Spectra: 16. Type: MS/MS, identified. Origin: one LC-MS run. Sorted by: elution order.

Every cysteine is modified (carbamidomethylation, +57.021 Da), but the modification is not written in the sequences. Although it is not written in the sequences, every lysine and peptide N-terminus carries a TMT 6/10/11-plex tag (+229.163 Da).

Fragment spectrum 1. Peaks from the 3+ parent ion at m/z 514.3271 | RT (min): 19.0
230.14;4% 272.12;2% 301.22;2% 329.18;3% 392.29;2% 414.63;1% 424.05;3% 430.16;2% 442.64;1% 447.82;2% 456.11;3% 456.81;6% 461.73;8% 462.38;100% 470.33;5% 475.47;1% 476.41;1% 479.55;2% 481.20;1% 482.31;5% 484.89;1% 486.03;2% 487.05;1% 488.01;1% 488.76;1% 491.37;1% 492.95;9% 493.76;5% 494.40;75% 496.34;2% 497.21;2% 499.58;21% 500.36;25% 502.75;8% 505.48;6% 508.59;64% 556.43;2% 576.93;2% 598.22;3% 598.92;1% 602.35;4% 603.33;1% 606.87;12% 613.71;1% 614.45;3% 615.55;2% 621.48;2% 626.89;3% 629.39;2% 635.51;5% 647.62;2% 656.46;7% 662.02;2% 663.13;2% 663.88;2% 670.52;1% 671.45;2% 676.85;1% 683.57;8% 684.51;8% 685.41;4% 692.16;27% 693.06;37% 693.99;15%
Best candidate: VTTAPGRKPR
Conf.: firm
Other possibilities: none
Precursor error: -1.3 ppm
Labelled peaks:
y2 272.12
b1 329.18
b7²⁺ 456.81
y6²⁺ 470.33
precursor-H2O³⁺ 508.59
b4 602.35
b4 isotope 603.33
y9²⁺ 606.87
y3 629.39
b8²⁺ 635.51

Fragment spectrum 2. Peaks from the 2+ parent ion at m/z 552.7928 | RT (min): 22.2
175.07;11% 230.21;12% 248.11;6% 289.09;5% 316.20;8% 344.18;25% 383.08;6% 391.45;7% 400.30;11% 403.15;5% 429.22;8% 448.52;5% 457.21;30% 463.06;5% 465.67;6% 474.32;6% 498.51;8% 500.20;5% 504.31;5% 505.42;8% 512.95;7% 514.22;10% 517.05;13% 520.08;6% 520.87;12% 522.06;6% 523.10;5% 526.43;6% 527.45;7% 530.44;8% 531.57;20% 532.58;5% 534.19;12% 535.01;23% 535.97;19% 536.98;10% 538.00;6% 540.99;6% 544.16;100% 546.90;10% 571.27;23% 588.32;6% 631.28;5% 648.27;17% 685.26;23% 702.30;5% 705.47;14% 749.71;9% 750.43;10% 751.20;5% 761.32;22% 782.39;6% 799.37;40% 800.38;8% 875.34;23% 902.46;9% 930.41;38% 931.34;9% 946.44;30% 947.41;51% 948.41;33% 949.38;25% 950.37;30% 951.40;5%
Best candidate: NLNNNMR
Conf.: firm
Other possibilities: none
Precursor error: +0.2 ppm
Labelled peaks:
y1 175.07
y2-NH3 289.09
a1 316.20
b1 344.18
y3-NH3 403.15
a2 429.22
b2 457.21
y4 534.19
precursor-H2O²⁺ 544.16
b3 571.27
y5-NH3 631.28
y5 648.27
b4 685.26
y6 761.32
b5-NH3 782.39
b5 799.37
b5 isotope 800.38
a6 902.46
b6 930.41
b6 isotope 931.34

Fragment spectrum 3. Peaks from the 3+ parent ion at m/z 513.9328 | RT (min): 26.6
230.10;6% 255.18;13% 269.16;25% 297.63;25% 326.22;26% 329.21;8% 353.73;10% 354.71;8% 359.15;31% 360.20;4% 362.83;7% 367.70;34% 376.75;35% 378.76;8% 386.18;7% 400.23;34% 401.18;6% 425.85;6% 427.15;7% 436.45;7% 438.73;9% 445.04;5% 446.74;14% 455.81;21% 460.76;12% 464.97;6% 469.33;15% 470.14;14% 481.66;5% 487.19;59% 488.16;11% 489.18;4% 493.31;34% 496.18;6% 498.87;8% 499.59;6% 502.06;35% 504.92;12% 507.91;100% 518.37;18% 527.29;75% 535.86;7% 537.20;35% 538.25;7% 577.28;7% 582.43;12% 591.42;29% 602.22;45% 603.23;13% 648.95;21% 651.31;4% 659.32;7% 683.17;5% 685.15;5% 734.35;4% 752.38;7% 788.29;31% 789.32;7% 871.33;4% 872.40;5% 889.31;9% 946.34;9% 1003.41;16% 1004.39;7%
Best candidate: VAHGGTWDQPSR
Conf.: firm
Other possibilities: none
Precursor error: -1.8 ppm
Labelled peaks:
b3²⁺ 269.16
b4²⁺ 297.63
b5²⁺ 326.22
b1 329.21
y3 359.15
y3 isotope 360.20
b6-H2O²⁺ 367.70
b6²⁺ 376.75
b2 400.23
b2 isotope 401.18
b7-H2O²⁺ 460.76
y4 487.19
y4 isotope 488.16
y9²⁺ 502.06
precursor-H2O³⁺ 507.91
b8-H2O²⁺ 518.37
b8²⁺ 527.29
b3 537.20
b3 isotope 538.25
b9-H2O²⁺ 582.43
b9²⁺ 591.42
y5 602.22
y5 isotope 603.23
b5 651.31
b6-H2O 734.35
b6 752.38
y6 788.29
y6 isotope 789.32
y7-H2O 871.33
y7 889.31
y8 946.34
y9 1003.41
y9 isotope 1004.39

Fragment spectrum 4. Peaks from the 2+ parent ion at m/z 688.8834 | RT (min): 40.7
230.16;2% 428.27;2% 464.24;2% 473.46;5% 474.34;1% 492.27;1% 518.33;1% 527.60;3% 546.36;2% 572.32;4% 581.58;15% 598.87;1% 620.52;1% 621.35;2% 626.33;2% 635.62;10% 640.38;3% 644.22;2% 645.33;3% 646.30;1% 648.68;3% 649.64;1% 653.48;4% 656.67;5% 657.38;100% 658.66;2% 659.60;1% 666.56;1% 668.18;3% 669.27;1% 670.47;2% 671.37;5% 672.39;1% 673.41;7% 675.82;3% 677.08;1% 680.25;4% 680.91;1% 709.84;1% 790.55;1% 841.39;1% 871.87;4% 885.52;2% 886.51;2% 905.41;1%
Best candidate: M[Oxidation]DLQGNPK
Conf.: good
Other possibilities: none
Precursor error: -0.9 ppm
Labelled peaks:
y2 473.46
y4-H2O 626.33
b6-H2O 886.51

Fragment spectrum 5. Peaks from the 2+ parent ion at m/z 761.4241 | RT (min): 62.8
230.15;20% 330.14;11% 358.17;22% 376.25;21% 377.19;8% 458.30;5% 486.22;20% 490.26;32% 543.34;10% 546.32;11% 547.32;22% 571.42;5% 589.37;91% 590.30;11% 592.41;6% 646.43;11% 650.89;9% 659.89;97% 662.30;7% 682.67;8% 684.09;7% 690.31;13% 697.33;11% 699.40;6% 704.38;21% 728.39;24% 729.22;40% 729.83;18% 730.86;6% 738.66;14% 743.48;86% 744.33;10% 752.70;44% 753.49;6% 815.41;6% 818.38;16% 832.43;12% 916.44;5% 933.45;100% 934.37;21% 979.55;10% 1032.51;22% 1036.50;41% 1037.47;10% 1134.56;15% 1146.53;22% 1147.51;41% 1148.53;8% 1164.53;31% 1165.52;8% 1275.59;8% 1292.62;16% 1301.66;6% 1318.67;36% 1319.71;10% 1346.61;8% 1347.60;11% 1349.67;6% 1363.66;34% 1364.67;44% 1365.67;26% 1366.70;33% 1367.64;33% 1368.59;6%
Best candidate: QQGFQDVNK
Conf.: firm
Other possibilities: none
Precursor error: -1.1 ppm
Labelled peaks:
a1 330.14
b1 358.17
y1 376.25
a2 458.30
b2 486.22
y2 490.26
b3 543.34
y3-H2O 571.42
y3 589.37
y3 isotope 590.30
a4 662.30
b4 690.31
y4 704.38
precursor-H2O²⁺ 752.70
y5-NH3 815.41
b5 818.38
y5 832.43
b6-NH3 916.44
b6 933.45
b6 isotope 934.37
y6 979.55
b7 1032.51
y7 1036.50
y7 isotope 1037.47
b8 1146.53
y8 1164.53
y8 isotope 1165.52

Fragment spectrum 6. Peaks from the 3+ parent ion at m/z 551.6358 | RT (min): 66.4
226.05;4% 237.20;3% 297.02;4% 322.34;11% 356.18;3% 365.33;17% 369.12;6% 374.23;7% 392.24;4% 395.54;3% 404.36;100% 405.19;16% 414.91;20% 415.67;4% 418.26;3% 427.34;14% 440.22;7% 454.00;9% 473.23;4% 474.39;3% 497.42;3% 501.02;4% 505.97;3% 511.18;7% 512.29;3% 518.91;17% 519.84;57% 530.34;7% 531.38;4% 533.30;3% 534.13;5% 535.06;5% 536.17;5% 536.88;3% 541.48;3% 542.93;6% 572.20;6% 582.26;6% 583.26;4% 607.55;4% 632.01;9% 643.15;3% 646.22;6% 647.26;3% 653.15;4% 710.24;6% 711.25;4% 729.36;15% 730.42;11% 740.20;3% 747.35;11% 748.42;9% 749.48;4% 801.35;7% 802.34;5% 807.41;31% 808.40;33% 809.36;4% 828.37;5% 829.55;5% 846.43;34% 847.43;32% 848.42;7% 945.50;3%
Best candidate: SDTLTVPGAAAAGHR
Conf.: firm
Other possibilities: none
Precursor error: +0.7 ppm
Labelled peaks:
y3 369.12
y9²⁺ 404.36
y4 440.22
y10²⁺ 454.00
y5 511.18
b3 533.30
y6 582.26
b4 646.22
b4 isotope 647.26
y8 710.24
b5-H2O 729.36
b5 747.35
y9 807.41
b6 846.43

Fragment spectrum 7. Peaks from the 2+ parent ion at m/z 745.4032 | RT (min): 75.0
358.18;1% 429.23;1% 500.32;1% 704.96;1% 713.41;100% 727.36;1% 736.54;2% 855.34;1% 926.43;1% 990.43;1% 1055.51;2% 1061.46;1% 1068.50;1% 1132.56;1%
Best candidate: QAAGGLQAELM[Oxidation]R
Conf.: good
Other possibilities: none
Precursor error: -0.2 ppm
Labelled peaks:
b1 358.18
b2 429.23
b6 727.36
b8 926.43
b9 1055.51

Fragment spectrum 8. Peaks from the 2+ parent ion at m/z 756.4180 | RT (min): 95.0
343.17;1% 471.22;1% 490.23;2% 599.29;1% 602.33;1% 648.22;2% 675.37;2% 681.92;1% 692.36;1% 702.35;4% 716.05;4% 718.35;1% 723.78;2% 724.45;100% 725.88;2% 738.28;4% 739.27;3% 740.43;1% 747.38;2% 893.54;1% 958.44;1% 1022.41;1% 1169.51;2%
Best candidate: LQQFM[Oxidation]ENK
Conf.: good
Other possibilities: none
Precursor error: -0.3 ppm
Labelled peaks:
b1 343.17
b2 471.22
y2 490.23
b3 599.29
b6 1022.41

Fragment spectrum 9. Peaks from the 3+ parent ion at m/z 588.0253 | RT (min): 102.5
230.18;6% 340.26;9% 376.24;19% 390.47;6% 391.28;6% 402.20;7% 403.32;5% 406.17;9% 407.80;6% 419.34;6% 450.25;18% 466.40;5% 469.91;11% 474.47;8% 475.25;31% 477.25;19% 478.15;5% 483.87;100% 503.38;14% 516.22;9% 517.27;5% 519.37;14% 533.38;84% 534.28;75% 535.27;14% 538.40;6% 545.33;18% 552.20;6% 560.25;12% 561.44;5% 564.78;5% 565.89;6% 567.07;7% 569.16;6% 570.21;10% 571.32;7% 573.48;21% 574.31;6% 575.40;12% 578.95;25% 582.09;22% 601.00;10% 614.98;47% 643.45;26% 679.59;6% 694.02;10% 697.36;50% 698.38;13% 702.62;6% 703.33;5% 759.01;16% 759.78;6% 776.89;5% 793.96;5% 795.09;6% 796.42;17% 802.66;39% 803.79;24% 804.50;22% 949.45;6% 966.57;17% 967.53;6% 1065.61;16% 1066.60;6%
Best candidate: LRPVAAEVYGTK
Conf.: firm
Other possibilities: none
Precursor error: -0.8 ppm
Labelled peaks:
y1 376.24
b6²⁺ 419.34
b7-H2O²⁺ or b7-NH3²⁺ 475.25
y2 477.25
y2 isotope 478.15
b7²⁺ 483.87
y3-H2O 516.22
b8²⁺ 533.38
precursor-H2O³⁺ 582.09
b9²⁺ 614.98
b10²⁺ 643.45
b11²⁺ 694.02
y4 697.36
y4 isotope 698.38
y5 796.42
b7 966.57
b7 isotope 967.53
b8 1065.61
b8 isotope 1066.60

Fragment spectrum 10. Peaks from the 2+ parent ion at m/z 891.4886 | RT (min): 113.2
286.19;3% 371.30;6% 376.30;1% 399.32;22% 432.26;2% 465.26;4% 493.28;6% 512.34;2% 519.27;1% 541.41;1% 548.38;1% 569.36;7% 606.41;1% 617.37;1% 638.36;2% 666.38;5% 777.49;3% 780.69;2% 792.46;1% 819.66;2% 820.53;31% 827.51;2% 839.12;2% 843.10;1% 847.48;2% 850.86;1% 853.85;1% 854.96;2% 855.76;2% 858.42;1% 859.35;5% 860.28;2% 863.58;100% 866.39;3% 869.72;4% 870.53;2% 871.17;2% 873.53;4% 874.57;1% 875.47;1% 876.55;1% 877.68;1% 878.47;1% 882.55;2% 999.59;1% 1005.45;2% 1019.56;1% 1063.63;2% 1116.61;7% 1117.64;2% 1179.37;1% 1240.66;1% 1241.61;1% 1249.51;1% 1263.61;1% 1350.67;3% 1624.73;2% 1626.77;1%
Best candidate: SDSFPLETQTAK
Conf.: good
Other possibilities: none
Precursor error: +0.8 ppm
Labelled peaks:
y1 376.30
b2 432.26
y3 548.38
b4 666.38
y5 777.49
b6-NH3 859.35
b6-NH3 isotope 860.28
precursor-H2O²⁺ 882.55
b7 1005.45
y8 1116.61
y8 isotope 1117.64
y10 1350.67

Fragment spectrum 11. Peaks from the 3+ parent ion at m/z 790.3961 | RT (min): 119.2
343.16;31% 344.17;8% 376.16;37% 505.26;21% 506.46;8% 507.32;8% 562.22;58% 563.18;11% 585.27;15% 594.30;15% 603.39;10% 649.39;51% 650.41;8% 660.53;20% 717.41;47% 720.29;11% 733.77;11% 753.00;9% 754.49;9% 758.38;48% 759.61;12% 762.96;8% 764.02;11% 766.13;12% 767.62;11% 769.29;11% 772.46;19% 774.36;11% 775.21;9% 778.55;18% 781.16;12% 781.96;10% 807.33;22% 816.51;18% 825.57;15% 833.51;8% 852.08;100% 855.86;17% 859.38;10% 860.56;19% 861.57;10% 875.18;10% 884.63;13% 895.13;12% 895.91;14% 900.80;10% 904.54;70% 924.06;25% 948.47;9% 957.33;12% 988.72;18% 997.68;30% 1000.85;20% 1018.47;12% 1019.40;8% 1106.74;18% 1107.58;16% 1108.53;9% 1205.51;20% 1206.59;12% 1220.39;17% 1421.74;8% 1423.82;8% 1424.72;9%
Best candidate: LPM[Oxidation]GSQCSVDLESASGEK
Conf.: firm
Other possibilities: none
Precursor error: +0.4 ppm
Labelled peaks:
b1 343.16
y1 376.16
y2 505.26
y3 562.22
y3 isotope 563.18
b9-H2O²⁺ 594.30
b9²⁺ 603.39
y4 649.39
y4 isotope 650.41
b11²⁺ 717.41
y5 720.29
y6 807.33
b13-H2O²⁺ 816.51
b13²⁺ 825.57
b14-H2O²⁺ 852.08
b6 859.38
b15²⁺ 904.54
b16-H2O²⁺ 924.06
b17²⁺ 997.68
b9 1205.51
b9 isotope 1206.59

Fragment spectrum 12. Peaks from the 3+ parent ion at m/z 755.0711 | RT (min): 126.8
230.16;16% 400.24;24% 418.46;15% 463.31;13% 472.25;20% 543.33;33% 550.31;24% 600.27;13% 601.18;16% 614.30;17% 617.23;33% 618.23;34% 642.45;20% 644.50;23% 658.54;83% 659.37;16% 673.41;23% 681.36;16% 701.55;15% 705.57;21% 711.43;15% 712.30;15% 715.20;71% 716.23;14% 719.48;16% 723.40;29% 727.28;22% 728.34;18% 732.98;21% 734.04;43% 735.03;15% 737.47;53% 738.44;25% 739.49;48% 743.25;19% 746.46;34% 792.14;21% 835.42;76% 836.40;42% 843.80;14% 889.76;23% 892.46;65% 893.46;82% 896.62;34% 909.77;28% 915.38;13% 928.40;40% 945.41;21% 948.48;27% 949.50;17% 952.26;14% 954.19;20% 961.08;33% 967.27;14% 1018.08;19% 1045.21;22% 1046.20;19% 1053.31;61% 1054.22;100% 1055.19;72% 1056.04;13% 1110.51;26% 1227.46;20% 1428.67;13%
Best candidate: LEAVDREGSELPGMSSK
Conf.: firm
Other possibilities: none
Precursor error: -0.7 ppm
Labelled peaks:
y6²⁺ 418.46
y2 463.31
b2 472.25
b3 543.33
y3 or b8²⁺ 550.31
b4 642.45
b10²⁺ 658.54
y4 681.36
b11²⁺ 715.20
b5-H2O 739.49
b13²⁺ 792.14
y6 835.42
y6 isotope 836.40
y15²⁺ 896.62
y7 948.48
y7 isotope 949.50
y16²⁺ 961.08
b11 1428.67

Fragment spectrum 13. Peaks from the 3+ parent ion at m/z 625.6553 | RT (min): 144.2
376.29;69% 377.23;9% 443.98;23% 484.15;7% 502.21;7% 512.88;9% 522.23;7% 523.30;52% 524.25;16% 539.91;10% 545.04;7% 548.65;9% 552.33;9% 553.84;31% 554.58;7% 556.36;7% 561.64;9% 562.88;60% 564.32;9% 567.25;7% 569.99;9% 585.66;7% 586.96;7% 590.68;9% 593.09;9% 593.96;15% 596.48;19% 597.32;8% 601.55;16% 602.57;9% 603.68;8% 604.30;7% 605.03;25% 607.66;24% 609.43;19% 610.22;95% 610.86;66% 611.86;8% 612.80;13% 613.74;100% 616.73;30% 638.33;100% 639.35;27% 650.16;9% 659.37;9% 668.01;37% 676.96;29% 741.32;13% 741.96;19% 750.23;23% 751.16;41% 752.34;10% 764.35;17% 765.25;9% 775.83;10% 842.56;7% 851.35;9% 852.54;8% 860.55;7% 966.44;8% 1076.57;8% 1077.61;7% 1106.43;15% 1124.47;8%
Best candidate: SFDANSDGTLDFK
Conf.: firm
Other possibilities: none
Precursor error: -1.2 ppm
Labelled peaks:
y1 376.29
y1 isotope 377.23
y7²⁺ 512.88
y2 523.30
y2 isotope 524.25
b9-H2O²⁺ 553.84
y8²⁺ 556.36
b9²⁺ 562.88
y9-H2O²⁺ 604.30
b10-H2O²⁺ 610.22
y9²⁺ 613.74
y3 638.33
y3 isotope 639.35
b4 650.16
b11-H2O²⁺ 668.01
b11²⁺ 676.96
b12-H2O²⁺ 741.32
b12²⁺ 750.23
b5 764.35
b5 isotope 765.25
b6 851.35
b7 966.44
b9-H2O 1106.43
b9 1124.47

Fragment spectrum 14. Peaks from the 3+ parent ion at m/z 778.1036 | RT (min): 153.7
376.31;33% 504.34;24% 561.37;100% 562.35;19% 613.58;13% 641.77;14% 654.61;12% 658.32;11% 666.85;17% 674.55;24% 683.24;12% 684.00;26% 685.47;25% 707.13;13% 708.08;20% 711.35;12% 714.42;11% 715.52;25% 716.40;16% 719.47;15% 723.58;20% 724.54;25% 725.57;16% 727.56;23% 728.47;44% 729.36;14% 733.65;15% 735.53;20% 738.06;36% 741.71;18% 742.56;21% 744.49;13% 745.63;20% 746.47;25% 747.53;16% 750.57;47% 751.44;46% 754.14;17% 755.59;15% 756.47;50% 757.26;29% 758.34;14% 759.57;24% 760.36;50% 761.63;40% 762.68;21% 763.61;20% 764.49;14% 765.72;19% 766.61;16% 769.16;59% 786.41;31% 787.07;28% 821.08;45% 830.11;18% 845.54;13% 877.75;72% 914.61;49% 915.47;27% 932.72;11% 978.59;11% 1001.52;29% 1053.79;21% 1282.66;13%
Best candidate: ENVLTQSPAIM[Oxidation]AASLGQK
Conf.: firm
Other possibilities: none
Precursor error: +0.7 ppm
Labelled peaks:
y1 376.31
y2 504.34
y3 561.37
y3 isotope 562.35
y4 674.55
b4 685.47
b11²⁺ 715.52
y5-NH3 744.49
y5 761.63
y5 isotope 762.68
b13²⁺ or b5 786.41
b14-H2O²⁺ 821.08
b14²⁺ 830.11
b15-H2O²⁺ 877.75
b6 914.61
b6 isotope 915.47
b7 1001.52
b10 1282.66

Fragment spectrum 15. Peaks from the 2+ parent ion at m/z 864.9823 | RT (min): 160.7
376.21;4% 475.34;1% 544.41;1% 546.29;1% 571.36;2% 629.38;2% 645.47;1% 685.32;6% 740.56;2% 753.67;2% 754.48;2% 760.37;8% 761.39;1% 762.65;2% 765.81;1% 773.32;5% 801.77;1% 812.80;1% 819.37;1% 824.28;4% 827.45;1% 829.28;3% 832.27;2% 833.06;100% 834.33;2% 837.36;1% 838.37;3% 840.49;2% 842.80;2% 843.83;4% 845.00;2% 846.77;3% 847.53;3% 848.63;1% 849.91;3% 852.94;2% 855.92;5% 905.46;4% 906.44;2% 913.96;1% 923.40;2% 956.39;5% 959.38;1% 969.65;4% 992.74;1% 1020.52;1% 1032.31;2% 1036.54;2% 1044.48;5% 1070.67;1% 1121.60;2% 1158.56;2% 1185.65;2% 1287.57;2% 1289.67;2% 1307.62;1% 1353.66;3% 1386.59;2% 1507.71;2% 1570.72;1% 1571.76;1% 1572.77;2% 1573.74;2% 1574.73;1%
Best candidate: QSVTDYLM[Oxidation]AVK
Conf.: good
Other possibilities: none
Precursor error: -1.9 ppm
Labelled peaks:
y1 376.21
y2 475.34
b5 760.37
b5 isotope 761.39
precursor-H2O²⁺ 855.92
b6-H2O 905.46
y6 969.65
b7 1036.54

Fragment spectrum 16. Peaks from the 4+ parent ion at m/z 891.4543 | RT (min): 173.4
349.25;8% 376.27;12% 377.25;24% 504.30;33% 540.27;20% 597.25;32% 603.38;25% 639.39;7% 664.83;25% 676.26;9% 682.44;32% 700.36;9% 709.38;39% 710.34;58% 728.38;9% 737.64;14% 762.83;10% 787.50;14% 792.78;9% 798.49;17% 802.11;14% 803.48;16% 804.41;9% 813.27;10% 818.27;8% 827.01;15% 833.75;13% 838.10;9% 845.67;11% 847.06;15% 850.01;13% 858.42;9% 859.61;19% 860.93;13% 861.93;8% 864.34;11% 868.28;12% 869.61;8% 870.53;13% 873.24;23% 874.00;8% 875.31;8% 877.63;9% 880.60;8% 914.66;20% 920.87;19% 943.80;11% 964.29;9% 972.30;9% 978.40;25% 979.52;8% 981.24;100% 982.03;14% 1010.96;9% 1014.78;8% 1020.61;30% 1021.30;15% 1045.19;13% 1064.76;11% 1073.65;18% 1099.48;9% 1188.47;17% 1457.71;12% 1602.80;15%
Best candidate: TQEDTSSPLSAAGQPENM[Oxidation]DSQQLVSLVQK
Conf.: good
Other possibilities: none
Precursor error: +0.2 ppm
Labelled peaks:
y1 376.27
y2 504.30
y3 603.38
b12²⁺ 709.38
b14²⁺ 802.11
y5 803.48
b7 978.40
b7 isotope 979.52
y15²⁺ 981.24
y16²⁺ 1045.19
y17²⁺ 1073.65
b9 or y20²⁺ 1188.47
b13-NH3 1457.71
b14 or y12-H2O 1602.80

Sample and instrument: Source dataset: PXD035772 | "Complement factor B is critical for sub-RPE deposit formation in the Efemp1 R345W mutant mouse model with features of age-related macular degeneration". Organism of origin: Mus musculus. enzyme=trypsin. Measured on Orbitrap Fusion Lumos (CID). Low-resolution MS/MS; allow 0.5 m/z on fragment masses.